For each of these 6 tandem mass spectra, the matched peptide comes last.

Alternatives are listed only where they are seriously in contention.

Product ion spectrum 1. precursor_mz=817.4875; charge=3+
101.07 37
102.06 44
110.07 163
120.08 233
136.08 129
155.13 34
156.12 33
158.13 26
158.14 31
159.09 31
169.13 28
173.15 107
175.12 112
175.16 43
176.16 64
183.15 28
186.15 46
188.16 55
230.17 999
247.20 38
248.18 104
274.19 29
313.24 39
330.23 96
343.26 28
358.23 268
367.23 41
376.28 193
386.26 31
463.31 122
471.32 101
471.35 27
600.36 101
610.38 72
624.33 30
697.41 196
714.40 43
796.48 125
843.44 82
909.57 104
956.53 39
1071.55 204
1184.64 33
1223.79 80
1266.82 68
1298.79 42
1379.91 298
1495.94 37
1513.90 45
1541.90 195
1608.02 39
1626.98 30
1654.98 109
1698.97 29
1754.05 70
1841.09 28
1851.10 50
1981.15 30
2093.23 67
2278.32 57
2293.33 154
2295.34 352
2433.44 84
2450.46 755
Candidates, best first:
- (+229.16)-QLENELDLK(+229.16)LVSFSK(+229.16) | confident, 99%
Elemental formula: C103[13C]12H191N22[15N]3O32
Mass error: +0.2 ppm
Explained intensity: 70%
Source protein: Golgi SNAP receptor complex member 1 (GOSR1, O95249)
Identified fragments:
101.07: imm Q
102.06: imm E
120.08: imm F
230.17: intact tag
330.23: a1
358.23: b1
376.28: y1
463.31: y2
471.32: b2
471.35: int(LK(+229.16))
600.36: b3
610.38: y3
697.41: y4
714.40: b4
796.48: y5
843.44: b5
909.57: y6
956.53: b6
1071.55: b7
1184.64: b8
1266.82: y7
1379.91: y8
1513.90: a9
1541.90: b9
1608.02: y10
1626.98: a10
1654.98: b10
1754.05: b11
1841.09: b12
1851.10: y12
2093.23: y14
2450.46: parent

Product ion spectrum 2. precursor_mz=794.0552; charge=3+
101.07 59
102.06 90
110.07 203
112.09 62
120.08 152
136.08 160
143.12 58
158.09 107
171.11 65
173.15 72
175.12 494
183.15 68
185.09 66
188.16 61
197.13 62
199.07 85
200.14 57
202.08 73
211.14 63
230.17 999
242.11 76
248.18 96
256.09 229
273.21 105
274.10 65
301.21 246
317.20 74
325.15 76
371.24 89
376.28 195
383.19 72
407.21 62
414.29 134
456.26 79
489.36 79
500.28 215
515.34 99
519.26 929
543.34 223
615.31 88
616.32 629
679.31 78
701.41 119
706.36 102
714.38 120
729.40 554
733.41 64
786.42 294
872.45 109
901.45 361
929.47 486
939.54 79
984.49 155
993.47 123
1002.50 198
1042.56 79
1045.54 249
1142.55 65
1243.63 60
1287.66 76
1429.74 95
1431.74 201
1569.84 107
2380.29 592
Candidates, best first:
- (+229.16)-SSDPLGDTASNLGSAVDELM(+15.99)R | confident, 99%
Elemental formula: C94[13C]4H163N26[15N]O39S
Mass error: +0.5 ppm
Explained intensity: 62%
Source protein: E3 ubiquitin-protein ligase HUWE1 (HUWE1, Q7Z6Z7)
Identified fragments:
102.06: imm E
112.09: imm R-17
158.09: y1-17
175.12: y1
230.17: intact tag
256.09: int(GDT-18)
274.10: int(GDT)
317.20: b1
371.24: y3-64
383.19: int(DPLG)
500.28: y4-64
519.26: b3
615.31: y5-64
616.32: b4
679.31: y5
701.41: a5
714.38: y6-64
729.40: b5
786.42: b6
872.45: y8-64
901.45: b7
929.47: y9-64
984.49: b8-18
993.47: y9
1002.50: b8
1042.56: y10-64
1142.55: b10-18
1243.63: y12-64

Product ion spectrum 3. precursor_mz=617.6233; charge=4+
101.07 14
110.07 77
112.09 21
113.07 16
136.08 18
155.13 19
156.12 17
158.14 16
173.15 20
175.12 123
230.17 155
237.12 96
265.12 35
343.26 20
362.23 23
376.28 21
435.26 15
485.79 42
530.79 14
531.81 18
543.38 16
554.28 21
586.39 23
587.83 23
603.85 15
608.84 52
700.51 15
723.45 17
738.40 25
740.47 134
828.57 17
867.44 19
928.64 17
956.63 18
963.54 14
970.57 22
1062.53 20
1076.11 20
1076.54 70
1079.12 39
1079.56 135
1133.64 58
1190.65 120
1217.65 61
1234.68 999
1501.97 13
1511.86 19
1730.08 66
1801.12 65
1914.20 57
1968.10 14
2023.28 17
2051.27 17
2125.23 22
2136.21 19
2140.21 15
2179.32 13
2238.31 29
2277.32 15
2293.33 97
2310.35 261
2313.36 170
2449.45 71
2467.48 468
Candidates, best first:
- (+229.16)-LK(+229.16)QQSTK(+229.16)VEALHQNR | confident, 99%
Elemental formula: C99[13C]12H190N29[15N]3O30
Mass error: +0.1 ppm
Explained intensity: 31%
Source protein: Zinc finger protein 346 (ZNF346, Q9UL40)
Identified fragments:
101.07: imm Q
110.07: imm H
112.09: imm R-17
175.12: y1
230.17: intact tag
343.26: b1
554.28: y4
700.51: b2
738.40: y6
828.57: b3
867.44: y7
928.64: a4
956.63: b4
1501.97: b7
1511.86: y11
1730.08: b9
1801.12: b10
1914.20: b11
2023.28: a12
2051.27: b12
2125.23: y14
2179.32: b13
2467.48: parent

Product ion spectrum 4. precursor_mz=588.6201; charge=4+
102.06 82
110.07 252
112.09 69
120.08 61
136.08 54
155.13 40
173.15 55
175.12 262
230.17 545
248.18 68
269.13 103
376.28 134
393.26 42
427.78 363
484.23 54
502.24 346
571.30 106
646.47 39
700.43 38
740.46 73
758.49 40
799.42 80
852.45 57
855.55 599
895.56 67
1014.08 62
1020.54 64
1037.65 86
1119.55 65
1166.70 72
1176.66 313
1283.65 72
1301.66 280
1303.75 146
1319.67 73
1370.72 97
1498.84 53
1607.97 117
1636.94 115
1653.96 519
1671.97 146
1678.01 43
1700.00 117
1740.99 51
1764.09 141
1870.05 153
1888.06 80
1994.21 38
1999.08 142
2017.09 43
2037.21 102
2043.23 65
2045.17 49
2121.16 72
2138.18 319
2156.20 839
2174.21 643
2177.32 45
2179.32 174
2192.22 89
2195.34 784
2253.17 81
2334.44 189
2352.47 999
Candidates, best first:
- (+229.16)-SK(+229.16)PVNK(+229.16)DRYISK(+229.16) | fairly confident, 90%
Elemental formula: C95[13C]16H187N23[15N]4O27
Mass error: +0.2 ppm
Explained intensity: 9%
Source protein: Small nuclear ribonucleoprotein Sm D2 (SNRPD2, P62316)
Identified fragments:
112.09: imm R-17
136.08: imm Y
230.17: intact tag
376.28: y1
646.47: a2
895.56: y5
1678.01: y10

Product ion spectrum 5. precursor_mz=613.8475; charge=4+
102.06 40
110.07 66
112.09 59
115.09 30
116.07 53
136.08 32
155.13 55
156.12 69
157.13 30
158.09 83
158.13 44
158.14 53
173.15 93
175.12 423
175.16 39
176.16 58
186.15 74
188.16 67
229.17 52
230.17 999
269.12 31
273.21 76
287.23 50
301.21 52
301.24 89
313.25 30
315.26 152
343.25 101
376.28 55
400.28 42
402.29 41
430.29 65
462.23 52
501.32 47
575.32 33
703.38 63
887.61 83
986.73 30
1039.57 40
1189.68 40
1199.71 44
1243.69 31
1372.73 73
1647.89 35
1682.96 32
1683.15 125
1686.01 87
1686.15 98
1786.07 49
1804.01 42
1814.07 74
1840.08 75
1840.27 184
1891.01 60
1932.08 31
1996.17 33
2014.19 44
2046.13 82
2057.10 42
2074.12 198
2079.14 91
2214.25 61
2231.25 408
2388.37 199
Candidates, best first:
- (+229.16)-ISAM(+15.99)K(+229.16)EEK(+229.16)EQLSAER | confident, 99%
Elemental formula: C96[13C]12H185N24[15N]3O34S
Mass error: -0.1 ppm
Explained intensity: 44%
Source protein: Structural maintenance of chromosomes protein 3 (SMC3, Q9UQE7)
Identified fragments:
102.06: imm E
112.09: imm R-17
158.09: y1-17
175.12: y1
230.17: intact tag
315.26: a1
343.25: b1
402.29: a2
430.29: b2
462.23: y4
501.32: b3
575.32: y5
703.38: y6
1189.68: y8
1199.71: b7-64
1686.01: b9-64
1814.07: b10-64
2014.19: b12-64
2046.13: y14-64

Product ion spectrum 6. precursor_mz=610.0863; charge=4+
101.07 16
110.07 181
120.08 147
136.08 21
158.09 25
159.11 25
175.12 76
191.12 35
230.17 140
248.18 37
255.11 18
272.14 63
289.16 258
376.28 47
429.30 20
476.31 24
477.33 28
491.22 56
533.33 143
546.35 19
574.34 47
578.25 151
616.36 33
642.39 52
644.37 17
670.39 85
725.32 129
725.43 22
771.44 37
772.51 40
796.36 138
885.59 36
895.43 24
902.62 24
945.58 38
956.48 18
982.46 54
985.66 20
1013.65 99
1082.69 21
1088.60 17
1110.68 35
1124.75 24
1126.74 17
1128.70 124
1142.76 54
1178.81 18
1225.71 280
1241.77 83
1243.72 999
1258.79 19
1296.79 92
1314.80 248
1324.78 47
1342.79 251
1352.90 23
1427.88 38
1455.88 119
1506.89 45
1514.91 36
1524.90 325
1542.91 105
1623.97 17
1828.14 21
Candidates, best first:
- (+229.16)-FVGHTK(+229.16)DVLSVAFSSDNR | confident, 99%
Elemental formula: C103[13C]8H175N27[15N]2O32
Mass error: -0.2 ppm
Explained intensity: 81%
Source protein: Small ribosomal subunit protein RACK1 (RACK1, P63244)
Identified fragments:
110.07: imm H
120.08: imm F
158.09: y1-17
175.12: y1
230.17: intact tag
272.14: y2-17
289.16: y2
476.31: b2
491.22: y4
533.33: b3
574.34: int(TK(+229.16)D)
578.25: y5
642.39: a4
670.39: b4
725.32: y6
771.44: b5
796.36: y7
895.43: y8
982.46: y9
1110.68: b6-18
1128.70: b6
1225.71: b7-18
1243.72: b7
1314.80: a8
1324.78: b8-18
1342.79: b8
1427.88: a9
1455.88: b9
1514.91: a10
1524.90: b10-18
1542.91: b10
1623.97: b11-18

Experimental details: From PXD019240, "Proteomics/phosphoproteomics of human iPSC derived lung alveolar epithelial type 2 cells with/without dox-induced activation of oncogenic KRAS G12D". Taxonomy: Homo sapiens. The proteins underwent trypsin digestion. The instrument used was Q Exactive HF-X. Charge deconvolution was applied to those fragments whose charge was readable.